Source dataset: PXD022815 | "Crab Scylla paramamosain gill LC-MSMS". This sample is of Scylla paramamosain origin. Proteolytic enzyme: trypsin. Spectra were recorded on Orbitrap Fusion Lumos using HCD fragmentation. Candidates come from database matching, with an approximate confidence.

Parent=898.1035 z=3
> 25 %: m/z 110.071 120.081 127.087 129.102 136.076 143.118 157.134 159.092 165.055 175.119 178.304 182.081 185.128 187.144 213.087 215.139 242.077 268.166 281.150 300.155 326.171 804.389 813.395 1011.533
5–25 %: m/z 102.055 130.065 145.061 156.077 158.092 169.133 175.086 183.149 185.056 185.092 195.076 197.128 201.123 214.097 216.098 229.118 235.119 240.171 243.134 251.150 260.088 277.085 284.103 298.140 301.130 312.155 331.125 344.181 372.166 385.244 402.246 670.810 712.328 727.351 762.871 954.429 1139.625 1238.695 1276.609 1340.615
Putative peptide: LADLM[+15.9949]EQHKEELATIETIDSGAVY
ID confidence: high, 90%
Modified residues: oxidation on M5; Calculated monoisotopic mass: 2691.2949 Da; Precursor mass error: -2.3 ppm; Share of listed intensity explained: 42%; Backbone bonds with an ion: 9 of 23; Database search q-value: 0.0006; Observed mass: 2691.289 Da; Specificity: one end was not made by the enzyme; Stretches of unproven order: L1-A2, L4-H8, K9-E11, I15-A22
Peak identities:
* 102.055 = E immonium
* 110.071 = H immonium
* 136.076 = Y immonium
* 157.134 = a2
* 182.081 = y1
* 185.128 = b2
* 216.098 = internal SGA
* 242.077 = internal DSG-H2O
* 260.088 = internal DSG
* 281.150 = y2
* 300.155 = b3
* 326.171 = internal TIE-H2O
* 331.125 = internal DSGA
* 344.181 = internal TIE
* 670.810 = b11²⁺
* 727.351 = b12²⁺
* 762.871 = b13²⁺
* 804.389 = b14-H2O²⁺
* 813.395 = b14²⁺
* 954.429 = b8
* 1276.609 = b11-CH4SO
* 1340.615 = b11